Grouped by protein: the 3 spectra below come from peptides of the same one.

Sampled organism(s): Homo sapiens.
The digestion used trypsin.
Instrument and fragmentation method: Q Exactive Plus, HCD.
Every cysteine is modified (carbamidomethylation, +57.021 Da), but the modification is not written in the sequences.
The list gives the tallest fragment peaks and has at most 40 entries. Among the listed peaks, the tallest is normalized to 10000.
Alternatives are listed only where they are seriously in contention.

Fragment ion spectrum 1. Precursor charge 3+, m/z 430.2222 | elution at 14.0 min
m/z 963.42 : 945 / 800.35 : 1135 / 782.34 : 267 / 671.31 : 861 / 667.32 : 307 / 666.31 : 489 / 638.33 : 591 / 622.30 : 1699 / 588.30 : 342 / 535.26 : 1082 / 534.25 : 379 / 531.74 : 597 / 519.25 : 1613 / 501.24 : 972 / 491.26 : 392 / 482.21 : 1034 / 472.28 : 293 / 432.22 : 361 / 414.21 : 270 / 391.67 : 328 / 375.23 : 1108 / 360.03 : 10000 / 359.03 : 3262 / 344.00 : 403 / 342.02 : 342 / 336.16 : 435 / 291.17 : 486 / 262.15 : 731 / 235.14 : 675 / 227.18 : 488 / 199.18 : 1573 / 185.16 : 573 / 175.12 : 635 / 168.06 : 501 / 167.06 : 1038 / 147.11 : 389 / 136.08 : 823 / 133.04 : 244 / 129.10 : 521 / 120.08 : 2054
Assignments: 129.10 -> y1-H2O, 136.08 -> immonium Y, 147.11 -> y1, 199.18 -> a2, 227.18 -> b2, 291.17 -> y3, 336.16 -> y6^2, 391.67 -> y7-H2O^2, 482.21 -> y8^2, 519.25 -> b9-H2O^2, 531.74 -> y9^2, 534.25 -> y5, 671.31 -> y6, 782.34 -> y7-H2O, 800.35 -> y7, 963.42 -> y8
Peptide call: LLVYEHQDGSK
Confidence: 99%

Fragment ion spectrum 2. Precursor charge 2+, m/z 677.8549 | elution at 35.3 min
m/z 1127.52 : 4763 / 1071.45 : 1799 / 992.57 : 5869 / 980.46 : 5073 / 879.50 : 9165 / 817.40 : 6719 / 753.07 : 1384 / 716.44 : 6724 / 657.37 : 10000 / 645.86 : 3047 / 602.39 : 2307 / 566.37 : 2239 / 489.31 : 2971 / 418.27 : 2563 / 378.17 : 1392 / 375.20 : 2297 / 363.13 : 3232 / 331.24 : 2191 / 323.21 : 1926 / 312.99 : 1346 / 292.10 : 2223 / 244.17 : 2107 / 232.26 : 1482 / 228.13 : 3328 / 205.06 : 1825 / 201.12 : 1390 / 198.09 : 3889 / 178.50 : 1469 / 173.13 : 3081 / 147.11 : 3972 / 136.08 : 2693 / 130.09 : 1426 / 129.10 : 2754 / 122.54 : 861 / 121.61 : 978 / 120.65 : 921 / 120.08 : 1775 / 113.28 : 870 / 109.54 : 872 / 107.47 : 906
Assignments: 129.10 -> y1-H2O, 130.09 -> y1-NH3, 136.08 -> immonium Y, 147.11 -> y1, 198.09 -> b3-H2O, 205.06 -> int(GM[Oxidation]), 228.13 -> int(NL), 292.10 -> int(SGM[Oxidation]), 331.24 -> y3, 363.13 -> b4, 418.27 -> y4, 489.31 -> y5, 602.39 -> y6, 645.86 -> precursor-CH4SO^2, 716.44 -> y7, 879.50 -> y8, 992.57 -> y9
Peptide call: ASGM[Oxidation]LYNLASAIK
Confidence: 99%

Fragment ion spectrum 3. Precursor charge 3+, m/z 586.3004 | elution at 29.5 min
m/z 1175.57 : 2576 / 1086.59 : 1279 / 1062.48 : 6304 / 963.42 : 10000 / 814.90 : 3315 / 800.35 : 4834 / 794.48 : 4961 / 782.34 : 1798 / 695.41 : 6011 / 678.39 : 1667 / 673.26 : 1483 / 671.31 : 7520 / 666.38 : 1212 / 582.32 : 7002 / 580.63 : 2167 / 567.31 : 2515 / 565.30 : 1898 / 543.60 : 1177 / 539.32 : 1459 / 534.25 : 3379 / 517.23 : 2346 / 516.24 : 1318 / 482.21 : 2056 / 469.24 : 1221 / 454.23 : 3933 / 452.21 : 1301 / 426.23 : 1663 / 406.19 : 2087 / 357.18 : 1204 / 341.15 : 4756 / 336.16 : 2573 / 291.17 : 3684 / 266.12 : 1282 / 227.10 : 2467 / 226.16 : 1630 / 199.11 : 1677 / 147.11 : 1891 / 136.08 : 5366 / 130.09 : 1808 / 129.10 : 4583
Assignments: 129.10 -> y1-H2O, 130.09 -> y1-NH3, 136.08 -> immonium Y, 147.11 -> y1, 199.11 -> int(PE-CO), 226.16 -> b2, 227.10 -> int(PE), 266.12 -> int(HQ), 291.17 -> y3, 336.16 -> y6^2, 341.15 -> int(PEN), 357.18 -> int(ENL), 406.19 -> y4, 452.21 -> b4-NH3, 454.23 -> int(PENL), 469.24 -> b4, 482.21 -> y8^2, 516.24 -> y5-H2O, 517.23 -> y5-NH3, 534.25 -> y5, 543.60 -> y14^3, 565.30 -> b5-NH3, 567.31 -> int(PENLL), 580.63 -> precursor-NH3^3, 582.32 -> b5, 666.38 -> int(PENLLV), 671.31 -> y6, 678.39 -> b6-NH3, 695.41 -> b6, 782.34 -> y7-H2O, 794.48 -> b7, 800.35 -> y7, 814.90 -> y14^2, 963.42 -> y8, 1062.48 -> y9, 1086.59 -> b9, 1175.57 -> y10
Peptide call: KPENLLVYEHQDGSK
Confidence: 99%

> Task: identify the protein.
Serine/threonine-protein kinase DCLK1 (DCLK1, O15075).

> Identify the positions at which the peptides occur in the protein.
ASGMLYNLASAIK (488-500), KPENLLVYEHQDGSK (513-527), LLVYEHQDGSK (517-527).

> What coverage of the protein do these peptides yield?
4%, that is 28 of 740 residues.